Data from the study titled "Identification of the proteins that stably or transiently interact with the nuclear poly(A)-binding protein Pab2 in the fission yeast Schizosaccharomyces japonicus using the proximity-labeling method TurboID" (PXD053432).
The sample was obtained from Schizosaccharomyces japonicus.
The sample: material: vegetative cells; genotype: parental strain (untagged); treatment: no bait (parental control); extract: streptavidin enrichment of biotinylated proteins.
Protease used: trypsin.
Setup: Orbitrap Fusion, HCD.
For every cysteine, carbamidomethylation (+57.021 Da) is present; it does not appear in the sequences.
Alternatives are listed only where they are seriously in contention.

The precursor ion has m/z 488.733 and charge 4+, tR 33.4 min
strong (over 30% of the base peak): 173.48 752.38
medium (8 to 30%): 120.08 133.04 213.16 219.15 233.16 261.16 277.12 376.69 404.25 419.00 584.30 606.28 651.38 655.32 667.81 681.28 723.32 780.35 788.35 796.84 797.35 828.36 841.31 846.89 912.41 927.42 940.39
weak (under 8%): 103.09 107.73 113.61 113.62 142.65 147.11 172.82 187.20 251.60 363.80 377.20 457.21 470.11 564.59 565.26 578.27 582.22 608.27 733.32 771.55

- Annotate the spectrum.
  147.11 = y1+ +K | 584.30 = y4+ +NWH | 655.32 = y5+ +A | 752.38 = y6+ +P | 376.69 = y6++ | 912.41 = y7+ +C | 667.81 = y11++ | 796.84 = y13++ +EE | 564.59 = y14+++ +V | 261.16 = b2+ +IF | 723.32 = y12-H2O++ | 788.35 = y13-NH3++ | 733.32 = b13-NH3++ | 233.16 = a2+ | 606.28 = int. PANWH | 120.08 = immonium F | 133.04 = immonium C(cam)

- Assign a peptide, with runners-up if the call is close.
  1) IFVEEHGEVCPANWHK (99%)

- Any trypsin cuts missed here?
  No, none.

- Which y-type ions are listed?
  y1, y4, y5, y6, y7, y11, y13 and y14.

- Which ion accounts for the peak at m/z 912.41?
  m/z 912.41 is identified as y7+, representing the last 7 residues (CPANWHK), charge 1+.

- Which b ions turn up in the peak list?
  b2.